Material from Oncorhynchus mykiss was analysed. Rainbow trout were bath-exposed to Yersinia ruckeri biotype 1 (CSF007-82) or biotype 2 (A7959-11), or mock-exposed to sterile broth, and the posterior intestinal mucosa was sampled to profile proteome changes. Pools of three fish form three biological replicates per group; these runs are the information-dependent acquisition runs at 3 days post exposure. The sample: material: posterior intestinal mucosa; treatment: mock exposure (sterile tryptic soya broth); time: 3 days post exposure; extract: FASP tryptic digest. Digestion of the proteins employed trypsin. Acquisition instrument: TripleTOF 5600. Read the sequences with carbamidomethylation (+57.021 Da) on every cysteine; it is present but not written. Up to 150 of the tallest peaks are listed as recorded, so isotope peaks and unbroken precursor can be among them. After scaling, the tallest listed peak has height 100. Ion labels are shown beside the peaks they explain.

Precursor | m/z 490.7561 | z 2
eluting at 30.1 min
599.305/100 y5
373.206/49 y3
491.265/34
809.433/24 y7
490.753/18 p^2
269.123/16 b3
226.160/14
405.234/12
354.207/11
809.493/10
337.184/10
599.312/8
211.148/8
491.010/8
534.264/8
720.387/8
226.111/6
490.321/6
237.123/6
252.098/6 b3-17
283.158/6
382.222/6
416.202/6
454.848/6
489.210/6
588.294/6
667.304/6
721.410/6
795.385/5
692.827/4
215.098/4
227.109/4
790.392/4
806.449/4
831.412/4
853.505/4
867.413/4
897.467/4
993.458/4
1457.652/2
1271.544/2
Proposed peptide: GNPIPEPKE
Estimated confidence: firm
Next best: none
Molecular formula: C43H69N11O15 | Theoretical neutral mass: 979.4975 Da | Error: +0.2 ppm | Protein: Myosin heavy chain 11 (LOC110485728, A0A8C7P3V0) | Organism: Oncorhynchus mykiss | Order not fixed by the main ion series: G1-N2, P5-E6, P7-E9